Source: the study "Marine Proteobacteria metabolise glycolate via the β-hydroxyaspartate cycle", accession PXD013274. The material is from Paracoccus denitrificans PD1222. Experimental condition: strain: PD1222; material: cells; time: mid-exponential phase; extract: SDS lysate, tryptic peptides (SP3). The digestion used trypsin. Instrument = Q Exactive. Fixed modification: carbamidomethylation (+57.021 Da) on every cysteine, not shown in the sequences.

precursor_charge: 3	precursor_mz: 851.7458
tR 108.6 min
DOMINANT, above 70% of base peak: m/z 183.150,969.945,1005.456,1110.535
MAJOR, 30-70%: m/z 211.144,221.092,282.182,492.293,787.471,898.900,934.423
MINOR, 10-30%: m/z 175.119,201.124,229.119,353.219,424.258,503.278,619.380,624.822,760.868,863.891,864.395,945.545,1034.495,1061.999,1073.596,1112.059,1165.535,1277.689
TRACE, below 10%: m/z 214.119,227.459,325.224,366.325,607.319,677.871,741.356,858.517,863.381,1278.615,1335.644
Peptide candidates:
- YGLPLAAAACAMDQDRLEDFAVR (confidence 99%)
Modified residues: only the fixed ones
Precursor error: +0.2 ppm
Bonds covered: 13 of 22
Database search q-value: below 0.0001
Precursor neutral mass: 2552.216 Da
Residues the ladder does not order: Y1-G2, C10-D13, Q14-D15, R16-E18, F20-V22
Peak labels: y1 175.119, internal LP-CO 183.150, internal LP 211.144, internal AAA 214.119, b2 221.092, internal PLA 282.182, internal PLAA 353.219, internal PLAAA 424.258, y4 492.293, y8++ 503.278, y5 607.319, y10++ 624.822, y14++ 863.381, y15++ 898.900, y16++ 934.423, y17++ 969.945, y18++ 1005.456, y19++ 1061.999, y20++ 1110.535
Probably mixed in: GREETSGFIGMIGFGASAPAPVLYK [z=3] - y5 619.380, y7 787.471, y9 945.545, b10 1034.495, y11 1073.596, b11 1165.535, y13 1277.689, b12 1278.615, b13 1335.644